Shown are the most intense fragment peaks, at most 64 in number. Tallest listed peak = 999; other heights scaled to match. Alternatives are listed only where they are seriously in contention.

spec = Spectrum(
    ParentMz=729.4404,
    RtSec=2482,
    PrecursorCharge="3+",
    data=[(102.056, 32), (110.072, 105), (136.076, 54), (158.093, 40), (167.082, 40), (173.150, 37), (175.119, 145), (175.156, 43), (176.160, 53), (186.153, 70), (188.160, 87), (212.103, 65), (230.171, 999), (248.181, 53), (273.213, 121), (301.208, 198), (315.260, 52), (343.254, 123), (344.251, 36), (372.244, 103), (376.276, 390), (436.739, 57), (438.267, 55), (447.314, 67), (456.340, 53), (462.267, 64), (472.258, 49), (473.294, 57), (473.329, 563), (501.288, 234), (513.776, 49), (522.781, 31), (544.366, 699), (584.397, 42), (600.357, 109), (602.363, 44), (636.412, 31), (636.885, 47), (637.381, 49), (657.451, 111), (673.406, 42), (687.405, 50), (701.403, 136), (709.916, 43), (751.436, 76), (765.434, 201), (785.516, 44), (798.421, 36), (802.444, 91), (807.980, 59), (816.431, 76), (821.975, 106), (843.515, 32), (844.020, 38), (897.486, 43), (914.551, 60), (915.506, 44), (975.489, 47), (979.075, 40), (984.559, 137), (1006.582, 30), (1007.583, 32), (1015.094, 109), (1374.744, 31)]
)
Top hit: (+229.16)-AAEVESVK(+229.16)EQLPAK(+229.16) [99%]
Modifications: a TMT 6/10/11-plex tag on the N-terminus, a TMT 6/10/11-plex tag on K8 and a TMT 6/10/11-plex tag on K14; Chemical formula: C89[13C]12H171N20[15N]3O29; Calculated mass: 2185.2927 Da; Error: +3.1 ppm; Intensity explained: 60%; Cleavages seen: 12 of 13
Ion assignments:
mz,ion
376.28,y1
447.31,y2
544.37,y3
657.45,y4
785.52,y5
914.55,y6
636.41,y7^2
843.52,y11^2
301.21,b1
372.24,b2
501.29,b3
600.36,b4
816.43,b6
915.51,b7
636.89,b8^2
701.40,b9^2
765.43,b10^2
821.98,b11^2
798.42,b6-18
897.49,b7-18
273.21,a1
344.25,a2
473.29,a3
673.41,internal ESVK(+229.16)
102.06,imm E
230.17,whole tag
637.38,b8^2+i
844.02,y11^2+i

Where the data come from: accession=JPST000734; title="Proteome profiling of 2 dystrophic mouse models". Organism(s): Mus musculus. Sample details: strain: C57BL/6 background; material: tibialis anterior muscle; health: mixed: healthy and Duchenne muscular dystrophy models; time: 16 weeks of age; multiplexed genotypes: wild type, mdx, mdx52 (3 mice each); fraction: IEF fraction 71. The proteins were cleaved with trypsin. For these measurements the instrument was Q Exactive and fragmentation was done by HCD.